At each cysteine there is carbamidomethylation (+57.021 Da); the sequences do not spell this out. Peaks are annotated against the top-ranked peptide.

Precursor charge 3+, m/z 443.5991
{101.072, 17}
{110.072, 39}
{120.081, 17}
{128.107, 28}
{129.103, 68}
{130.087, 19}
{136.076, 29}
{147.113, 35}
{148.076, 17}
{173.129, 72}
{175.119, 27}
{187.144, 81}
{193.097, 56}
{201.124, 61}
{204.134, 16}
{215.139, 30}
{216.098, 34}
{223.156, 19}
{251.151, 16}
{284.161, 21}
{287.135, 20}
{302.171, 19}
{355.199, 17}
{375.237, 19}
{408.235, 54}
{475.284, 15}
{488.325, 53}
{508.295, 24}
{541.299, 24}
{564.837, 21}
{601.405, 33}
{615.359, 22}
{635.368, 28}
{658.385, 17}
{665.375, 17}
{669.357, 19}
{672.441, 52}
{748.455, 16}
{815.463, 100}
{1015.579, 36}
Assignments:
ion	m/z
y1	147.113
y4	475.284
y7	815.463
y7^2	408.235
y9	1015.579
y9^2	508.295
y10^2	564.837
y11^2	615.359
b2	201.124
y1-18	129.103
y1-17	130.087
a2	173.129
internal TIS-18	284.161
internal TIS	302.171
internal PKDTV	541.299
internal PKDTVQ	669.357
imm Q	101.072
Best match: VTISLPKDTVQK (confidence 0.99)
Mods: none; Formula: C59H105N15O19; Theoretical neutral mass: 1327.7711 Da; Precursor mass error: +3.3 ppm; Matched intensity: 48%; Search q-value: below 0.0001; Observed mass: 1327.775 Da; Residues whose order the peaks leave open: S4-L5, P6-D8, T9-Q11
Probable second peptide in the scan: TNALLLSR [z=2] - y1 175.119, b2 216.098, b3 287.135, y3 375.237, y5 601.405, y6 672.441

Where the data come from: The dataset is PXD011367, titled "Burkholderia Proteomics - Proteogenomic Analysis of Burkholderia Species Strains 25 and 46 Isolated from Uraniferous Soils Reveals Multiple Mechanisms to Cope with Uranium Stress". The material is from Burkholderia sp. H5.7(2011). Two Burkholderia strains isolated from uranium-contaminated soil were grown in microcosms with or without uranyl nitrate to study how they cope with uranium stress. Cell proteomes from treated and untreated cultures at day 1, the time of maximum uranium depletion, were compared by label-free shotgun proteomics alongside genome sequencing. Sample conditions: strain: SRS-46; genome: SAMN08567954; material: cells; treatment: untreated (no uranium); dose: 0 µM uranium; time: 1 day; medium: 4 M medium with 0.04% yeast extract. Digestion protease: trypsin. Mass spectrometer: Q Exactive.